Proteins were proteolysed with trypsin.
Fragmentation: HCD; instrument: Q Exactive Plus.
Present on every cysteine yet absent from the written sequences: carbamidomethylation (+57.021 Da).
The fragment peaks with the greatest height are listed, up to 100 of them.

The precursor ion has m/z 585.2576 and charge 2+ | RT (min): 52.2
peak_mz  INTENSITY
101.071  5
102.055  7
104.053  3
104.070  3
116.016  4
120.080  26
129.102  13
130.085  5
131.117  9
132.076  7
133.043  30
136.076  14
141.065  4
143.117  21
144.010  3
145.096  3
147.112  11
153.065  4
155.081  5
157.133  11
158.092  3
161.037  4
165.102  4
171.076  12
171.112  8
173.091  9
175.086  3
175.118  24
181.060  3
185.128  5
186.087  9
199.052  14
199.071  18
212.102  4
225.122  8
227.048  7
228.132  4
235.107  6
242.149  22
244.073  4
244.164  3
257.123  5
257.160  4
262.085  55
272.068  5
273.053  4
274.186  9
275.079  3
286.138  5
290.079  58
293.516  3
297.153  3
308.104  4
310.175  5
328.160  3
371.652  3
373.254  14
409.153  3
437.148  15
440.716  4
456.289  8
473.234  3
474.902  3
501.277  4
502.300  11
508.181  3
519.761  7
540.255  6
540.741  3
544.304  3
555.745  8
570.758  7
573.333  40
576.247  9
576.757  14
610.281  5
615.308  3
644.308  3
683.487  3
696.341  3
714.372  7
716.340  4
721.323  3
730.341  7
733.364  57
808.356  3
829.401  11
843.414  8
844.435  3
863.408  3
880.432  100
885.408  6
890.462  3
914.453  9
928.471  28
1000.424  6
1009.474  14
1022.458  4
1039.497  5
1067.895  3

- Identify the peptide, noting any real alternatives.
  1) CEFCAEVVR (prob. 0.99)

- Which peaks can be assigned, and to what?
  175.118 -> y1; 274.186 -> y2; 373.254 -> y3; 502.300 -> y4; 573.333 -> y5; 733.364 -> y6; 880.432 -> y7; 440.716 -> y7++; 1009.474 -> y8; 290.079 -> b2; 437.148 -> b3; 158.092 -> y1-NH3; 257.160 -> y2-NH3; 716.340 -> y6-NH3; 863.408 -> y7-NH3; 272.068 -> b2-H2O; 133.043 -> a1; 262.085 -> a2; 409.153 -> a3; 576.247 -> parent-H2O++; 308.104 -> internal-FC; 508.181 -> internal-EFCA; 102.055 -> immonium E; 120.080 -> immonium F

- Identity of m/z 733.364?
  The annotation at m/z 733.364 is y6, which stands for the last 6 residues (CAEVVR), charge 1+.

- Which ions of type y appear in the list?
  y1, y2, y3, y4, y5, y6, y7 and y8.

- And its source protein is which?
  Uncharacterized protein (Mp_5g05300, A0AAF6BF65), residues 366 to 374.

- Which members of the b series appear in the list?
  b2 and b3.